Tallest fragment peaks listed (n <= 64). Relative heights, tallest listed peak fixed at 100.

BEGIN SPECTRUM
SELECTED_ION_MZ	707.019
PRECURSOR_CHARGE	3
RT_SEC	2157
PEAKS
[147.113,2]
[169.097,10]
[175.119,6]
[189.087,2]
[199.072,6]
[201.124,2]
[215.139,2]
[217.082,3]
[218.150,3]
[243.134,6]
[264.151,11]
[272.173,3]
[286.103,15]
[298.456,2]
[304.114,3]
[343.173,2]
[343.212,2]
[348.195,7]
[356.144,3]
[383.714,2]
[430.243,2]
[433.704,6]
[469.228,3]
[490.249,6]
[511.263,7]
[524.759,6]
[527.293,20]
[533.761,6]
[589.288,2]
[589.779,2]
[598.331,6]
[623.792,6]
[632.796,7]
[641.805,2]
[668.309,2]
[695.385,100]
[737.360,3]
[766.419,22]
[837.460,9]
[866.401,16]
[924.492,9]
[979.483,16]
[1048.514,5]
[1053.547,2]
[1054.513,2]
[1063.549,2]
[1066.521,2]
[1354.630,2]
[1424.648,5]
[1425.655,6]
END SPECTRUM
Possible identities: {"EGRPAPEELSESAAPAPSAPR": "secure"}
PTMs: none | Formula: C89H143N27O33 | Calculated mass: 2118.0342 Da | Share of listed intensity explained: 94% | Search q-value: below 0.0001 | Protein: DEAD/DEAH box helicase domain protein (Pden_4366, A1BA86) | Organism: Paracoccus denitrificans | Precursor neutral mass: 2118.035 Da | Order not fixed by the main ion series: E1-R3, P4-A5, P6-E7
Fragment matches:
PA internal 169.097
y1 175.119
SE-CO internal 189.087
SE-H2O internal 199.072
LS internal 201.124
EL-CO internal 215.139
SE internal 217.082
EL internal 243.134
y5++ 264.151
y2 272.173
SES-H2O internal 286.103
SES internal 304.114
b3 343.173
y3 343.212
y7++ 348.195
PEE internal 356.144
y8++ 383.714
y4 430.243
b8++ 433.704
PEEL internal 469.228
b9++ 490.249
b5 511.263
b10-H2O++ 524.759
y5 527.293
b10++ 533.761
b11-NH3++ 589.779
y6 598.331
b12-H2O++ 632.796
b12++ 641.805
b13-H2O++ 668.309
y7 695.385
b7 737.360
y8 766.419
y9 837.460
b8 866.401
y10 924.492
b9 979.483
b10-H2O 1048.514
y11 1053.547
b10 1066.521
b14 1424.648
b14 13C 1425.655

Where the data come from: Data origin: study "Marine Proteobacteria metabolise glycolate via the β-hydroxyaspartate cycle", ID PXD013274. The origin of the sample is Paracoccus denitrificans PD1222. Conditions of this sample: strain: PD1222; material: cells; time: mid-exponential phase; extract: SDS lysate, tryptic peptides (SP3). The digest was prepared with trypsin. The mass spectrometer was Q Exactive.